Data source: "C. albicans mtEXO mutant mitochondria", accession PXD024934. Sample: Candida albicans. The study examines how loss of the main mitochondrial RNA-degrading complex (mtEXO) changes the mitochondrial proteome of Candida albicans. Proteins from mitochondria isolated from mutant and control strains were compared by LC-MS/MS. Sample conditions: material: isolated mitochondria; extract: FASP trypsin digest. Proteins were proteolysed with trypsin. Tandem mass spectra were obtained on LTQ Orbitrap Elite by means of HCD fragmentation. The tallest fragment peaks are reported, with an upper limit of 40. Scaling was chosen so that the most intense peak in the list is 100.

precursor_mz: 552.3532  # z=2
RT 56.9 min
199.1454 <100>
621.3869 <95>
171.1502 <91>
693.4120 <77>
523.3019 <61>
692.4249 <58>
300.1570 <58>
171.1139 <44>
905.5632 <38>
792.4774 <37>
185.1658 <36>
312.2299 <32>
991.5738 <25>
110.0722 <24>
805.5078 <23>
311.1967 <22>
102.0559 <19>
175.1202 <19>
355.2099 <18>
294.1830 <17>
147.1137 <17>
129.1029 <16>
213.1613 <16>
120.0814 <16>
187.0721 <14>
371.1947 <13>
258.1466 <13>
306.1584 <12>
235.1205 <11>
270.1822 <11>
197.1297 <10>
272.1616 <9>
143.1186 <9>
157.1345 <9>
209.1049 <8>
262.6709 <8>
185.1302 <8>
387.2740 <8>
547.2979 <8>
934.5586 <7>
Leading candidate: VVLVGLPAHAK, 0.99
Modified residues: none; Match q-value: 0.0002; Measured neutral mass: 1102.692 Da
Peak labels: {"immonium H": 110.0722, "y1-H2O": 129.1029, "y1": 147.1137, "a2": 171.1502, "internal VL-CO": 185.1658, "b2": 199.1454, "internal AH": 209.1049, "internal VL": 213.1613, "internal LVG": 270.1822, "internal PAH": 306.1584, "b3": 312.2299, "y3": 355.2099, "y5": 523.3019, "y7": 693.4120, "y8": 792.4774, "y9": 905.5632}
Likely also present: LGEIAPHLVR [z=2] - b2 171.1139, y1 175.1202, b3 300.1570, y3 387.2740, y5 621.3869, y6 692.4249, y7 805.5078, y8 934.5586, y9 991.5738